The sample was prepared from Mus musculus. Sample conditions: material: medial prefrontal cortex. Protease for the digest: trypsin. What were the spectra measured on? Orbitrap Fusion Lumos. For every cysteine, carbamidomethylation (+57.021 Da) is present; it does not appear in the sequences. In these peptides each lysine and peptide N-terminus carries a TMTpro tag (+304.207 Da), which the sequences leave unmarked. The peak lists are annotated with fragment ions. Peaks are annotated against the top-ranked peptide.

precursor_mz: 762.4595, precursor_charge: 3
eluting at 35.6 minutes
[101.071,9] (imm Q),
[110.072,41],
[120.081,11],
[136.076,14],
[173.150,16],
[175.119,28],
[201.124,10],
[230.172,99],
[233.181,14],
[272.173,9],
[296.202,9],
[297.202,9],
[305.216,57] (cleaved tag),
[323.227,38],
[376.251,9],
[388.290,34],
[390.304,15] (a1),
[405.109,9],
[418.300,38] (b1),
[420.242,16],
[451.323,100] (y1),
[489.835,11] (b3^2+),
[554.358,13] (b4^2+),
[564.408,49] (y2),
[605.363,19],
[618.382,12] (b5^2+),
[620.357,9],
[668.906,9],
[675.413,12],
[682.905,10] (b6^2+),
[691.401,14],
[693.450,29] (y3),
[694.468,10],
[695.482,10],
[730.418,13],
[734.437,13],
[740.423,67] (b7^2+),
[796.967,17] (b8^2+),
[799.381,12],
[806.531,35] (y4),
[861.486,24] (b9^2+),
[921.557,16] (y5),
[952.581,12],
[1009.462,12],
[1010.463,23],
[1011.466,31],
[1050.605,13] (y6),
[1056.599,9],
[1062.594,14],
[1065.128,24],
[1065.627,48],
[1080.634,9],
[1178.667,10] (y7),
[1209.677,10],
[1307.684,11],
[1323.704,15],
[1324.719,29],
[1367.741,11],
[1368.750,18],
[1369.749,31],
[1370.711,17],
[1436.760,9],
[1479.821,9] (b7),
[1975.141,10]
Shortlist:
#1 LKQEQEDLELK	99%
Molecular formula: C83[13C]21H176N18[15N]6O31
Theoretical neutral mass: 2284.3460 Da
Precursor error: +4.7 ppm
Intensity explained: 39%
Bonds covered: 9 of 10
Source protein: Golgin subfamily A member 4 (Golga4, Q91VW5)
Location: 1990-2000